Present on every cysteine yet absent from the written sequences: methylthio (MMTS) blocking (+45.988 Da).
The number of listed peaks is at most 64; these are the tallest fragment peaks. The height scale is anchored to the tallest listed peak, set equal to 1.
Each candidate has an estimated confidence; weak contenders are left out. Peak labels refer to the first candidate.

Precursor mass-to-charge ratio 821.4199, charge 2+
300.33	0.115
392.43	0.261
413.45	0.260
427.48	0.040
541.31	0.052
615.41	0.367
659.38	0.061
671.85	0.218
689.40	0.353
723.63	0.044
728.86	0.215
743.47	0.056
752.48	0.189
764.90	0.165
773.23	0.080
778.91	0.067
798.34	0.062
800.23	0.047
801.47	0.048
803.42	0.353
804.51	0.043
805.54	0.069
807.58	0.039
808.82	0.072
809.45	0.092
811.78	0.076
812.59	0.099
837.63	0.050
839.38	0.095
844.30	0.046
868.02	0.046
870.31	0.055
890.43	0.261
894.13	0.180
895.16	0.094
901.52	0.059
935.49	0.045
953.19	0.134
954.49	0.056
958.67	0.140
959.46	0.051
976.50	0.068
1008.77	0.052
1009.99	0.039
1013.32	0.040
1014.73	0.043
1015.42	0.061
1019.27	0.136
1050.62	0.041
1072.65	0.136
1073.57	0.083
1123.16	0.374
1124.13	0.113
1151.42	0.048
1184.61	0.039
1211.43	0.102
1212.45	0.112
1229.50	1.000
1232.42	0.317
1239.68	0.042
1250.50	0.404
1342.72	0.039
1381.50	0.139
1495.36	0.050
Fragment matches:
392.43  y3 +MNK
689.40  y6 +PTV
803.42  y7 +N
890.43  y8 +S
1019.27  y9 +E
1229.50  y11 +PL
615.41  y11 2+
1342.72  y12 +L
671.85  y12 2+
764.90  y13 2+ +W
300.33  b2 +[Acetyl]-AW
413.45  b3 +L
752.48  b6 +PLE
839.38  b7 +S
1050.62  b9 +NP
1151.42  b10 +T
1250.50  b11 +V
1381.50  b12 +M
1212.45  y11-NH3
935.49  b8-H2O
812.59  parent-H2O 2+
804.51  y7 isotope
Top candidate: [Acetyl]-AWLPLESNPTVMNK (99%)
Molecular formula: C74H116N18O22S | Intensity explained: 57% | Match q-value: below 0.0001 | Source protein: Ubiquitin carboxyl-terminal hydrolase (BEMITA_LOCUS9806, A0A9P0C5Y3) | Protein positions: 2-15 | Protein's organism: Bemisia tabaci | Order not shown by the fragments: P4-L5, N13-K14

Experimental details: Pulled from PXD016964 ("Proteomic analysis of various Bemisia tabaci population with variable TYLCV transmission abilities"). The specimen is from Bemisia tabaci. The sample: material: whole adult insects; medium: cotton seedlings. Enzymatic digestion was performed using trypsin. The peptides were measured on LTQ Orbitrap Velos. Low-resolution MS/MS; allow 0.5 m/z on fragment masses.